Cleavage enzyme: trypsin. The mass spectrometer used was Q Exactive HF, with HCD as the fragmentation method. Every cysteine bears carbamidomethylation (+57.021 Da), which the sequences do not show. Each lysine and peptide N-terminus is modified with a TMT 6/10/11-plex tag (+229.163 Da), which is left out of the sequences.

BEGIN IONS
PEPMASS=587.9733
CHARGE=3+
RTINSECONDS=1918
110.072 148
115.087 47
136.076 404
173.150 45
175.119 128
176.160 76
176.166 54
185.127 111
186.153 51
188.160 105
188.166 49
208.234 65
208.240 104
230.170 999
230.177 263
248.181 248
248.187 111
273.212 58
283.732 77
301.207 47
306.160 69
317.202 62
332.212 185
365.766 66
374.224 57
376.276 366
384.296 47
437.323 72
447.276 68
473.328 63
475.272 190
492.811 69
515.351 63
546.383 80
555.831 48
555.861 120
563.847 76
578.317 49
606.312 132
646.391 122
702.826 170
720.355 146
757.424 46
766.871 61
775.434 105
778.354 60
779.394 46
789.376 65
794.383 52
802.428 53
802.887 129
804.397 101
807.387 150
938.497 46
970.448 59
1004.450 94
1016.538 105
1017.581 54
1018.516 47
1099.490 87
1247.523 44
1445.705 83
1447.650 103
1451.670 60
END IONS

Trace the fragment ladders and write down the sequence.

Precursor m/z = 587.9733, charge = 3+, neutral mass = 1760.898 Da.

For the b series, read from the N-terminus and start from a proton (1.007):
b1 317.202: +316.195 = S with the terminal +229.16
b2 374.224: +57.022 = G
b3 475.272: +101.048 = T
b4 606.312: +131.040 = M
b5 720.355: +114.043 = N
b6 807.387: +87.032 = S
b7 970.448: +163.061 = Y
b8 1099.490: +129.042 = E
MH+ less water exceeds the last b ion by 644.40, corresponding to a gap (residues unknown)

That gives SGTMNSYE{644.40}; these steps do not settle the rest.

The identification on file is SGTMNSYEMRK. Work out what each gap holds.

644.40 = MRK[TMT6plex] (calculated 644.399)
Its calculated mass is 1760.896 Da, and the precursor gives 1760.898.

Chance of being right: 0.99
Labelled peaks:
136.076	immonium Y
230.170	cleaved tag
317.202	b1
332.212	y3^2
374.224	b2
376.276	y1
447.276	a3
475.272	b3
515.351	y2-NH3
578.317	a4
606.312	b4
646.391	y3-NH3
720.355	b5
775.434	y4-NH3
779.394	a6
789.376	b6-H2O
807.387	b6
938.497	y5-NH3
970.448	b7
1099.490	b8
1445.705	y10